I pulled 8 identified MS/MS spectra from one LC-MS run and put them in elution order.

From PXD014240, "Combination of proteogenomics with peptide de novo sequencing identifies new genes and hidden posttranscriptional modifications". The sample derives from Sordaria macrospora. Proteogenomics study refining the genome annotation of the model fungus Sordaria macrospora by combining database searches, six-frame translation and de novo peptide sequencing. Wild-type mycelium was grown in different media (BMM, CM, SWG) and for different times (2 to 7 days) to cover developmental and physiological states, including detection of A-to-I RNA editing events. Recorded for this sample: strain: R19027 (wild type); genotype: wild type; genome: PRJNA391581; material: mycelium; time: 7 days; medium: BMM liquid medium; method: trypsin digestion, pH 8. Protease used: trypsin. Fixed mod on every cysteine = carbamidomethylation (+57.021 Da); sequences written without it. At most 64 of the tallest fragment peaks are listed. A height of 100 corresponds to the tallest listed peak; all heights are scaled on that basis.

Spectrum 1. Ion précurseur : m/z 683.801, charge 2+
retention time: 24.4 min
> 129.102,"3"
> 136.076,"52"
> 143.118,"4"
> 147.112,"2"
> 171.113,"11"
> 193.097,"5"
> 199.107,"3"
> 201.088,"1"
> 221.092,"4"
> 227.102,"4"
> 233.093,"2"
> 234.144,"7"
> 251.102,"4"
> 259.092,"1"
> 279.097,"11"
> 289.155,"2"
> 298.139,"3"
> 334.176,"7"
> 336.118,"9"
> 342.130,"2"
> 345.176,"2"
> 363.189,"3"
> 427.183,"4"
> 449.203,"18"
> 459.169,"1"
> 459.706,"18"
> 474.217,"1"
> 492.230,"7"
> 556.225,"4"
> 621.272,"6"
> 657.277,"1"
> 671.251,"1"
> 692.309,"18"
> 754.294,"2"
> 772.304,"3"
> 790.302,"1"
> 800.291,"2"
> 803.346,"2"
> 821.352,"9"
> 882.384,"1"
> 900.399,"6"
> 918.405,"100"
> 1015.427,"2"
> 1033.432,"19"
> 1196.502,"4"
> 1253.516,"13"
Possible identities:
1) LGYDPEAEEESK (fairly confident)
Measured neutral mass: 1365.587 Da | Order not fixed by the main ion series: none
Interpreted peaks:
147.112  y1
234.144  y2
363.189  y3
492.230  y4
621.272  y5
692.309  y6
821.352  y7
918.405  y8
459.706  y8 2+
1033.432  y9
1196.502  y10
1253.516  y11
171.113  b2
334.176  b3
449.203  b4
129.102  y1-H2O
345.176  y3-H2O
474.217  y4-H2O
803.346  y7-H2O
900.399  y8-H2O
1015.427  y9-H2O
143.118  a2
193.097  GY-CO internal
199.107  PE-CO internal
201.088  EA internal
221.092  GY internal
227.102  PE internal
251.102  YD-CO internal
259.092  EE internal
279.097  YD internal
298.139  PEA internal
336.118  GYD internal
342.130  DPE internal
427.183  PEAE internal
459.169  EAEE internal
556.225  PEAEE internal
136.076  immonium Y

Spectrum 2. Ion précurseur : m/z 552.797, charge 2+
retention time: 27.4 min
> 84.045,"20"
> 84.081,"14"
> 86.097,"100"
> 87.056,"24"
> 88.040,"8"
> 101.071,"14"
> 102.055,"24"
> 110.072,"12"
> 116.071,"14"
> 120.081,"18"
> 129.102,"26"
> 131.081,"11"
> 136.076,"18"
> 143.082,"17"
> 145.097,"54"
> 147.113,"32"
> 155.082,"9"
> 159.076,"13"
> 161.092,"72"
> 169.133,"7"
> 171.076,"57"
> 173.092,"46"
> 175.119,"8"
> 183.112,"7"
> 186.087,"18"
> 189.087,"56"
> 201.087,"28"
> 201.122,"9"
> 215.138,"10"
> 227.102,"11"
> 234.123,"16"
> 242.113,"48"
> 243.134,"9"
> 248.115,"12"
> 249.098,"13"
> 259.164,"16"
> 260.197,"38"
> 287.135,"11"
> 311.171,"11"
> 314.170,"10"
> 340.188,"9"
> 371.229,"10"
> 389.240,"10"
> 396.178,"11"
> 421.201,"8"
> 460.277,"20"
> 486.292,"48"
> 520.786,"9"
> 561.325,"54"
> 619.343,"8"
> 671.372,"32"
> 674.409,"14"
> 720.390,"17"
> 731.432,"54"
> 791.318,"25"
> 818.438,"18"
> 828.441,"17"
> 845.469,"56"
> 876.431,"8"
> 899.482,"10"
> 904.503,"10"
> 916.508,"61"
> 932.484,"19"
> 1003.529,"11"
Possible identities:
1) TSANGLTAELK (confident)
Measured neutral mass: 1103.579 Da | Order not fixed by the main ion series: T1-S2
Interpreted peaks:
147.113  y1
260.197  y2
389.240  y3
460.277  y4
561.325  y5
674.409  y6
731.432  y7
845.469  y8
916.508  y9
189.087  b2
129.102  y1-H2O
371.229  y3-H2O
828.441  y8-NH3
899.482  y9-NH3
171.076  b2-H2O
242.113  b3-H2O
161.092  a2
131.081  SA-CO internal
159.076  SA internal
186.087  AN internal
201.087  AE internal
215.138  LT internal
243.134  EL internal
314.170  AEL internal
84.045  immonium E-H2O
84.081  immonium K-NH3
86.097  immonium L/I
87.056  immonium N
102.055  immonium E
Likely interfering peptide: TANFGQPEIK/2 at m/z 552.79, with b2 173.092, b3 287.135, y4 486.292, y6 671.372, y7 818.438, y8 932.484

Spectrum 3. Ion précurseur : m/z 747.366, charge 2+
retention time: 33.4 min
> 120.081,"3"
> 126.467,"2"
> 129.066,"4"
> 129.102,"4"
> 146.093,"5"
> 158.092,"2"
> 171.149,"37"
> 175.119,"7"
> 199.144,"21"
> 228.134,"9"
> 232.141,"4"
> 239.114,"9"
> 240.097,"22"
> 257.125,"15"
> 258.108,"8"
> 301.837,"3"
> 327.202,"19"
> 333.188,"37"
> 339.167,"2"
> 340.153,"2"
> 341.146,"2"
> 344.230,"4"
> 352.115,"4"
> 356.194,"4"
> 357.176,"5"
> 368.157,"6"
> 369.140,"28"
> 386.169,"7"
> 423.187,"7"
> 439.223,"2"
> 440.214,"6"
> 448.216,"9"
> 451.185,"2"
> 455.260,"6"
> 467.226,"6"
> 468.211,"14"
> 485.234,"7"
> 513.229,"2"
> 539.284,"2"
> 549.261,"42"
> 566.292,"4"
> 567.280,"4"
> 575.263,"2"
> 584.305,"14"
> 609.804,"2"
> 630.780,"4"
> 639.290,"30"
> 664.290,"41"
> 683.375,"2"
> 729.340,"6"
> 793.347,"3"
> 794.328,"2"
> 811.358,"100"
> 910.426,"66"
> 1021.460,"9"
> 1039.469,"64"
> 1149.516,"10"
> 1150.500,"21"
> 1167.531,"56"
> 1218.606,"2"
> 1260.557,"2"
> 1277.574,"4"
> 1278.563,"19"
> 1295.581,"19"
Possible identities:
1) VVQQEVFDTDTGR (confident)
Measured neutral mass: 1492.717 Da | Order not fixed by the main ion series: none
Interpreted peaks:
175.119  y1
232.141  y2
333.188  y3
448.216  y4
549.261  y5
664.290  y6
811.358  y7
910.426  y8
1039.469  y9
1167.531  y10
1295.581  y11
199.144  b2
327.202  b3
455.260  b4
584.305  b5
683.375  b6
158.092  y1-NH3
793.347  y7-H2O
794.328  y7-NH3
1021.460  y9-H2O
1149.516  y10-H2O
1150.500  y10-NH3
575.263  y10-H2O 2+
1277.574  y11-H2O
1278.563  y11-NH3
639.290  y11-H2O 2+
566.292  b5-H2O
567.280  b5-NH3
171.149  a2
228.134  VQ internal
240.097  QE-H2O internal
257.125  QQ internal
258.108  QE internal
339.167  QEV-H2O internal
356.194  VQQ internal
357.176  QEV internal
368.157  QQE-H2O internal
386.169  QQE internal
485.234  VQQE internal
120.081  immonium F

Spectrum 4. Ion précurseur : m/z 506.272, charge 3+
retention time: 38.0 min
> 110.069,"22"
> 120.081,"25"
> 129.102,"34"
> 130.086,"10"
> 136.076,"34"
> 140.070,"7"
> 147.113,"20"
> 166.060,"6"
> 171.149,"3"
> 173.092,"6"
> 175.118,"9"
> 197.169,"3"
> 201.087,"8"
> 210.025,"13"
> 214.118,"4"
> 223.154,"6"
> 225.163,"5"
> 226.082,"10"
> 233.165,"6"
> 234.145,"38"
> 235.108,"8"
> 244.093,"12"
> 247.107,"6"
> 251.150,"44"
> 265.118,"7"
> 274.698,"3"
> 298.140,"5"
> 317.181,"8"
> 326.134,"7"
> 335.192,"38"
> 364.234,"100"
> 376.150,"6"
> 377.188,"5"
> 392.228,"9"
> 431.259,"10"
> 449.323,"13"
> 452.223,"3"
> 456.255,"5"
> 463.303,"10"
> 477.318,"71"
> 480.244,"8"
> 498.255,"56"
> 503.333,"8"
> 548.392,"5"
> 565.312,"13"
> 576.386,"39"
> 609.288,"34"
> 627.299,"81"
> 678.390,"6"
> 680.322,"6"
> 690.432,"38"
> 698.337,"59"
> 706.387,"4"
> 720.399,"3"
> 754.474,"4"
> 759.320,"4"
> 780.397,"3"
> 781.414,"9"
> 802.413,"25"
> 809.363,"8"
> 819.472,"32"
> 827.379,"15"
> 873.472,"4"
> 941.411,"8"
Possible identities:
1) LHLIVNEAEYTSK (confident)
Measured neutral mass: 1515.794 Da | Order not fixed by the main ion series: L1-H2
Interpreted peaks:
147.113  y1
234.145  y2
335.192  y3
498.255  y4
627.299  y5
698.337  y6
827.379  y7
251.150  b2
364.234  b3
477.318  b4
576.386  b5
690.432  b6
819.472  b7
129.102  y1-H2O
130.086  y1-NH3
317.181  y3-H2O
480.244  y4-H2O
609.288  y5-H2O
680.322  y6-H2O
809.363  y7-H2O
223.154  a2
449.323  a4
548.392  a5
173.092  EA-CO internal
201.087  EA internal
214.118  VN internal
226.082  NE-H2O internal
244.093  NE internal
247.107  YT-H2O internal
265.118  YT internal
463.303  HLIV internal
136.076  immonium Y

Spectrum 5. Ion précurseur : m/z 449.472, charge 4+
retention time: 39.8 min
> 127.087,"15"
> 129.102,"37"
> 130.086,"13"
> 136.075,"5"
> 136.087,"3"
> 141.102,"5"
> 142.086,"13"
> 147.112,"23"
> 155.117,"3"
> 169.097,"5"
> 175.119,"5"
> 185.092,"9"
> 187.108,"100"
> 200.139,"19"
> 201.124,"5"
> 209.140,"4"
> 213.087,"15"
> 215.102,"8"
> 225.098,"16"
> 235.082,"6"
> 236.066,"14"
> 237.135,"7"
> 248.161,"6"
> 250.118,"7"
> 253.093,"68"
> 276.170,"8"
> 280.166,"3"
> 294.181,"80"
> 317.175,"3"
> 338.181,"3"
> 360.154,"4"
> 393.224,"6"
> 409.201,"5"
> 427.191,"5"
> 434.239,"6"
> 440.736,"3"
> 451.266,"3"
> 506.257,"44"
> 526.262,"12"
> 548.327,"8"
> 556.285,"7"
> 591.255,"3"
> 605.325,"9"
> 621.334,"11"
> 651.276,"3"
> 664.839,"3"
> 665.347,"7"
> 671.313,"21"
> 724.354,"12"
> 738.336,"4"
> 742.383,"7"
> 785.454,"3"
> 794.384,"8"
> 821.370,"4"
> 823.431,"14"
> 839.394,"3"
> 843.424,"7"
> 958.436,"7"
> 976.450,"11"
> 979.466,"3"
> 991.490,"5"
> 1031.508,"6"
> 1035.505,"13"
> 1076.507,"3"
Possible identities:
1) DVDHPSLSTTHVPDFK (confident)
Measured neutral mass: 1793.859 Da | Order not fixed by the main ion series: D1-V2, D3-H4, P5-S6, S8-T9
Interpreted peaks:
147.112  y1
294.181  y2
409.201  y3
506.257  y4
605.325  y5
742.383  y6
843.424  y7
1031.508  y9
664.839  y12 2+
215.102  b2
651.276  b6
129.102  y1-H2O
130.086  y1-NH3
276.170  y2-H2O
724.354  y13-H2O 2+
187.108  a2
338.181  THV internal
360.154  PDF internal
427.191  STTH internal

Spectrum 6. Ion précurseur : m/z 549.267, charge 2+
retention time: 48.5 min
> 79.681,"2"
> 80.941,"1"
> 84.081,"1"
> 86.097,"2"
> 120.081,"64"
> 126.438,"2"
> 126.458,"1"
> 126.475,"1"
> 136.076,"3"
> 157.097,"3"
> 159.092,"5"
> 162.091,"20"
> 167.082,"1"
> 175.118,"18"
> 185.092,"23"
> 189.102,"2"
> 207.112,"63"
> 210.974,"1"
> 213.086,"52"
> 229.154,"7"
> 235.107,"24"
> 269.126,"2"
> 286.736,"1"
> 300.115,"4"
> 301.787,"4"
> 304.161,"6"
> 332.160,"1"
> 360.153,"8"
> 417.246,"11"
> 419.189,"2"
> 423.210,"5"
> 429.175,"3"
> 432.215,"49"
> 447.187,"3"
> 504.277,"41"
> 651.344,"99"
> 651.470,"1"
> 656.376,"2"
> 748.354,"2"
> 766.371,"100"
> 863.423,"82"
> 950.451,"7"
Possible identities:
1) FSPDFSIER (confident)
Measured neutral mass: 1096.519 Da | Order not fixed by the main ion series: none
Interpreted peaks:
175.118  y1
304.161  y2
417.246  y3
504.277  y4
651.344  y5
766.371  y6
863.423  y7
432.215  y7 2+
950.451  y8
235.107  b2
332.160  b3
447.187  b4
748.354  y6-H2O
423.210  y7-H2O 2+
429.175  b4-H2O
207.112  a2
419.189  a4
157.097  SP-CO internal
167.082  SP-H2O internal
185.092  SP internal
213.086  PD internal
300.115  SPD internal
360.153  PDF internal
86.097  immonium L/I
120.081  immonium F

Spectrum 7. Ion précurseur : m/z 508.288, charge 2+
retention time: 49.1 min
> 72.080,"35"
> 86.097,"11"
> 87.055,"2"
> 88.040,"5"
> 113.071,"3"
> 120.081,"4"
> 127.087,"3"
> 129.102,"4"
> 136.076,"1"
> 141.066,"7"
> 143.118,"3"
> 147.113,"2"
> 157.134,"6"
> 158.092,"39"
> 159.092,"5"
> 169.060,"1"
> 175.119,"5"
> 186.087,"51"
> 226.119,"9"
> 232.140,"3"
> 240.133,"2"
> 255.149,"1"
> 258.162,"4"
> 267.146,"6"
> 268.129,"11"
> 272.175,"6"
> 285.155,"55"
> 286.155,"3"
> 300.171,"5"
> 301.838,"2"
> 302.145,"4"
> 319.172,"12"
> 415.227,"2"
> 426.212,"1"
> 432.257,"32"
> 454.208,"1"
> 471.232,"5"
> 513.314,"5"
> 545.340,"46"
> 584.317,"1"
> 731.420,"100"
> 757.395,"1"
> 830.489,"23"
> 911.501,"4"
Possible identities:
1) NAVWIISGR (confident)
Measured neutral mass: 1014.561 Da | Order not fixed by the main ion series: N1-A2
Interpreted peaks:
175.119  y1
232.140  y2
319.172  y3
432.257  y4
545.340  y5
731.420  y6
830.489  y7
186.087  b2
285.155  b3
471.232  b4
584.317  b5
302.145  y3-NH3
415.227  y4-NH3
169.060  b2-NH3
267.146  b3-H2O
268.129  b3-NH3
454.208  b4-NH3
87.055  a1
158.092  a2
258.162  VW-CO internal
272.175  WI-CO internal
286.155  VW internal
300.171  WI internal
72.080  immonium V
86.097  immonium L/I
159.092  immonium W

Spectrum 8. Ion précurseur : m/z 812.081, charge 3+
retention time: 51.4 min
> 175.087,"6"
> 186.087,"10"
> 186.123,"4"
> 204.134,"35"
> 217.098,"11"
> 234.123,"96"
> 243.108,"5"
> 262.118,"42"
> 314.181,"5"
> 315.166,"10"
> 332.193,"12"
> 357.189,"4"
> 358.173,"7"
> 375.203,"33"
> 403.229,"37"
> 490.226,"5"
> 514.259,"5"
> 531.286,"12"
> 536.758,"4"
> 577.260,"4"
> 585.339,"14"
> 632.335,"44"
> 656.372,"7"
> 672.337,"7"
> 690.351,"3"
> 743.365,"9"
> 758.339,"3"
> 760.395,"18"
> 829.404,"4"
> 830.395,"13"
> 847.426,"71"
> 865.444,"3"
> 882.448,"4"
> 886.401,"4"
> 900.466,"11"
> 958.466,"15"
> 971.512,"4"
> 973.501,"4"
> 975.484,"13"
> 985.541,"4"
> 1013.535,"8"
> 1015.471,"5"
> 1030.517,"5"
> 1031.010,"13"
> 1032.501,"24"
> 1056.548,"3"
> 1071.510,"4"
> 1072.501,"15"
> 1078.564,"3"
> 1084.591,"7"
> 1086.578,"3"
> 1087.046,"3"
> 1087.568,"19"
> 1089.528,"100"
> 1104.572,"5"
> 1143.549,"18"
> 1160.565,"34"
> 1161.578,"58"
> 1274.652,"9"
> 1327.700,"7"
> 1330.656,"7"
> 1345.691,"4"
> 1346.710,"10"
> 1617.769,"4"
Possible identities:
1) NFLDSLKGTQGLAGGQSQTQAQGK (confident)
Measured neutral mass: 2433.221 Da | Order not fixed by the main ion series: N1-F2, K7-Q10, G23-K24
Interpreted peaks:
204.134  y2
332.193  y3
403.229  y4
531.286  y5
632.335  y6
760.395  y7
847.426  y8
975.484  y9
1032.501  y10
1089.528  y11
1160.565  y12
1330.656  y14
1030.517  y21 2+
1087.046  y22 2+
262.118  b2
375.203  b3
490.226  b4
577.260  b5
690.351  b6
1104.572  b10
1161.578  b11
1274.652  b12
1345.691  b13
186.123  y2-H2O
314.181  y3-H2O
315.166  y3-NH3
514.259  y5-NH3
743.365  y7-NH3
829.404  y8-H2O
830.395  y8-NH3
958.466  y9-NH3
1015.471  y10-NH3
1071.510  y11-H2O
1072.501  y11-NH3
536.758  y11-NH3 2+
1143.549  y12-NH3
1078.564  y22-NH3 2+
357.189  b3-H2O
358.173  b3-NH3
672.337  b6-H2O
1327.700  b13-H2O
234.123  a2
186.087  QG internal
243.108  GGQ internal